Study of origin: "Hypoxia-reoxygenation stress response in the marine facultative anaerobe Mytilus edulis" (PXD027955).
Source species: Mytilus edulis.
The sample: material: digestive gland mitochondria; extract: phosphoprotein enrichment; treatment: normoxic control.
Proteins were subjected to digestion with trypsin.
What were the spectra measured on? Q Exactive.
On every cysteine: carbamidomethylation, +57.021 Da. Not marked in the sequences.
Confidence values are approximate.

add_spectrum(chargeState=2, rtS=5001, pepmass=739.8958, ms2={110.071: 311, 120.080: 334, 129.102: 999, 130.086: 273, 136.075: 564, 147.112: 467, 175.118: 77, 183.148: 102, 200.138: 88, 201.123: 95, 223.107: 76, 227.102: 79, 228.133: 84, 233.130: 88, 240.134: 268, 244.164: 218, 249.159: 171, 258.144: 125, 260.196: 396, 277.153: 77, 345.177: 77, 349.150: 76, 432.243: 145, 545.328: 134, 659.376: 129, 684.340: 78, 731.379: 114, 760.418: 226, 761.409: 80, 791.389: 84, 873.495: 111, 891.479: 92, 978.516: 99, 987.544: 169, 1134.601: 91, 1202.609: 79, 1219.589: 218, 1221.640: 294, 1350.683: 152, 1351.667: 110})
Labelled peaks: 147.112 -> y1 +K, 260.196 -> y2 +L, 432.243 -> y4 +GD, 545.328 -> y5 +L, 659.376 -> y6 +N, 760.418 -> y7 +T, 873.495 -> y8 +L, 987.544 -> y9 +N, 1134.601 -> y10 +F, 1221.640 -> y11 +S, 1350.683 -> y12 +E, 258.144 -> b2 +KE, 345.177 -> b3 +S, 1219.589 -> b11, 129.102 -> y1-18, 130.086 -> y1-17, 240.134 -> b2-18, 731.379 -> p-17^2, 200.138 -> internal-NL-28, 228.133 -> internal-NL, 349.150 -> internal-SFN, 120.080 -> imm. F
Putative peptide: KESFNLTNLGDLK (confident, 99%)
PTMs: none
Formula: C65H107N17O22
Monoisotopic mass: 1477.7777 Da
Precursor error: -0.4 ppm
Source protein: phosphoenolpyruvate carboxykinase (GTP) (MEDL_62370, A0A8S3UYT5)
Observed mass: 1477.777 Da
Residues whose order the peaks leave open: G10-D11